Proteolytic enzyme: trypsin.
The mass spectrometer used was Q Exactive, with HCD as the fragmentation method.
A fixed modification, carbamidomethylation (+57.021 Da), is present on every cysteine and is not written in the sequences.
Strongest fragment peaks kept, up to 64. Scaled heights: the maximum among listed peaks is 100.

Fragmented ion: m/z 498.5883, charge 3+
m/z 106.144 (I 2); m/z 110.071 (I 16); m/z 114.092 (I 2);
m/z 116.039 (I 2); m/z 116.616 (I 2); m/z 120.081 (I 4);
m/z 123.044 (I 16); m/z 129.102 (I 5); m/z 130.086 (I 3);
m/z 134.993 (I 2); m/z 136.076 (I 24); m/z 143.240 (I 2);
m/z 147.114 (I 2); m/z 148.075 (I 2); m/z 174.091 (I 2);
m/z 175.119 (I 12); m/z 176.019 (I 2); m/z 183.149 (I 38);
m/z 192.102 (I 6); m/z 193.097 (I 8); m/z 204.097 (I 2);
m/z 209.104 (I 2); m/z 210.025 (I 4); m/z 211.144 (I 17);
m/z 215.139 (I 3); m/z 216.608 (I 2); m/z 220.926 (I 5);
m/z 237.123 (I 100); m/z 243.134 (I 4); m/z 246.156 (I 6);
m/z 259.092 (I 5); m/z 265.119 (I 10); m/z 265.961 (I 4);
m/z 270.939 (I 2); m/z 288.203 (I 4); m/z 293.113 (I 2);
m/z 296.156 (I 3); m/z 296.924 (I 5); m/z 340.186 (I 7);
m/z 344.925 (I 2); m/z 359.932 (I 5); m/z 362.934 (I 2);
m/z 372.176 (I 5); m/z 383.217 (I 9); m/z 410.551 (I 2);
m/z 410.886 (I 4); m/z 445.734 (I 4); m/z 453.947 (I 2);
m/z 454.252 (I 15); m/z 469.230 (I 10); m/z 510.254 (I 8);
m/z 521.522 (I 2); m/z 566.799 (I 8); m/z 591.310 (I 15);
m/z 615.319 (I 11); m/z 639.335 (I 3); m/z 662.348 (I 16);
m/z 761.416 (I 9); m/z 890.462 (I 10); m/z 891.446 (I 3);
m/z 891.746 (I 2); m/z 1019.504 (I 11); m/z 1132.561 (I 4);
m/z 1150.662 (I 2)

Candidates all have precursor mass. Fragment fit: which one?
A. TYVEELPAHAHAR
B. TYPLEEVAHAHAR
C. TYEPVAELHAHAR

B
The b and y ion matches total 9 for A, 15 for B and 8 for C.

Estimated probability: 99%
Assignments: 110.071: H immonium, 136.076: Y immonium, 175.119: y(1), 183.149: internal-PL-CO, 209.104: internal-AH, 211.144: internal-PL, 215.139: internal-LE-CO, 237.123: a(2), 243.134: internal-LE, 246.156: y(2), 259.092: internal-EE, 265.119: b(2), 296.156: y(5)++, 340.186: internal-PLE, 372.176: internal-LEE, 383.217: y(3), 410.551: y(11)+++, 445.734: y(8)++, 454.252: y(4), 469.230: internal-PLEE, 510.254: y(9)++, 566.799: y(10)++, 591.310: y(5), 615.319: y(11)++, 639.335: internal-PLEEVA, 662.348: y(6), 761.416: y(7), 890.462: y(8), 1019.504: y(9)